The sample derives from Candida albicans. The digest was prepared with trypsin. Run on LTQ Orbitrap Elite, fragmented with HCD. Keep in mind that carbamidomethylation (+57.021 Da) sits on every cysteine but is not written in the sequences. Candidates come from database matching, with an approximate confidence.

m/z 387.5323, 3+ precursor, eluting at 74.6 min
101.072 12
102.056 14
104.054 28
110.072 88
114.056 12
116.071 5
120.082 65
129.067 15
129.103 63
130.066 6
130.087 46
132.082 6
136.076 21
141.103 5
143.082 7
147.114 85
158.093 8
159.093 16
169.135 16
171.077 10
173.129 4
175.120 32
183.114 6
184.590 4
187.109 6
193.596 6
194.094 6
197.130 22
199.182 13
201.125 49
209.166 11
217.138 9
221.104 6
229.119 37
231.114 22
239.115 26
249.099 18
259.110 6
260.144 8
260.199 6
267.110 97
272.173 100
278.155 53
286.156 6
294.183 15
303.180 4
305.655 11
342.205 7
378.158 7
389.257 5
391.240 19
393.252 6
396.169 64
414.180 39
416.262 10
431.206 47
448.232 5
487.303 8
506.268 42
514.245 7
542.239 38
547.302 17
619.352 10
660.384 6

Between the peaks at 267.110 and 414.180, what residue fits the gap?
Subtraction gives 147.070, which matches the residue mass of phenylalanine (F) (147.068).

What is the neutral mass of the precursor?
Using (m/z − 1.00728) × 3, the mass is 1159.575 Da.

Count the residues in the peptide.
A total of 9 residues.

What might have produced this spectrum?
HEFQIDLMK
Match confidence: very strong

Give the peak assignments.
| m/z | ion |
|---|---|
| 267.110 | b2 |
| 110.072 | imm H |
| 147.114 | y1 |
| 120.082 | imm F |
| 396.169 | b3-H2O |
| 129.103 | y1-H2O |
| 278.155 | y2 |
| 201.125 | int ID-CO |
| 130.087 | y1-NH3 |
| 506.268 | y4 |
| 414.180 | b3 |
| 542.239 | b4 |
| 229.119 | int ID |
| 104.054 | imm M |
| 239.115 | a2 |
| 391.240 | y3 |
| 249.099 | b2-H2O |
| 102.056 | imm E |
| 101.072 | imm Q |
| 619.352 | y5 |
| 260.144 | y2-H2O |
| 342.205 | int IDL |
| 514.245 | a4 |

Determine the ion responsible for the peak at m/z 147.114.
Peak m/z 147.114 -> y1: the last residue (K), charge 1+.